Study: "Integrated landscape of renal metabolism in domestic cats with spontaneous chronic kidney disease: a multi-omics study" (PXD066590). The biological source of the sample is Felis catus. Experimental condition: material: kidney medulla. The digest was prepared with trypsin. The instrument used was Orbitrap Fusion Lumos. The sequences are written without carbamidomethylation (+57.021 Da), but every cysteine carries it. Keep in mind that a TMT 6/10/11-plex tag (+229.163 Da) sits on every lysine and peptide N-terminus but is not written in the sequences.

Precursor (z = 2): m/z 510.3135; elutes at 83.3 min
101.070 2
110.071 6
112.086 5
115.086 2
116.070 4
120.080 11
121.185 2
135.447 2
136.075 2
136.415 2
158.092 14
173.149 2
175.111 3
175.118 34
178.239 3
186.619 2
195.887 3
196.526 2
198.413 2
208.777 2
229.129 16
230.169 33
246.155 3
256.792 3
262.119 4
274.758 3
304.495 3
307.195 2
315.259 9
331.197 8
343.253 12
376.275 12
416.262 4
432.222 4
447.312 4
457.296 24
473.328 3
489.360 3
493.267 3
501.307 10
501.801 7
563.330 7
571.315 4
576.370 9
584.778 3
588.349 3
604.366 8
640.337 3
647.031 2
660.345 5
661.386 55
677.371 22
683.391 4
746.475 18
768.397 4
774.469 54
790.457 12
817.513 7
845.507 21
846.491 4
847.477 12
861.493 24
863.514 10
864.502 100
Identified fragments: 112.086 immonium R-NH3; 120.080 immonium F; 158.092 y1-NH3; 175.118 y1; 229.129 y2-NH3; 230.169 whole tag; 246.155 y2; 262.119 int(NF); 315.259 a1; 343.253 b1; 416.262 y4; 432.222 int(NFGL); 457.296 b2; 501.307 precursor-H2O++; 501.801 precursor-NH3++; 563.330 y5; 576.370 a3; 604.366 b3; 660.345 y6-NH3; 661.386 b4; 677.371 y6; 746.475 a5; 774.469 b5; 817.513 a6; 845.507 b6
Putative peptide: LNFGLAR, secure, 99%
PTMs: only the fixed ones; Calculated mass: 1018.6127 Da; Intensity explained: 59%; Backbone bonds with an ion: 6 of 6; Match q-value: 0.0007; Protein: Triokinase/FMN cyclase (TKFC, A0ABI8AB51); Protein positions: 116-122; Species: Felis catus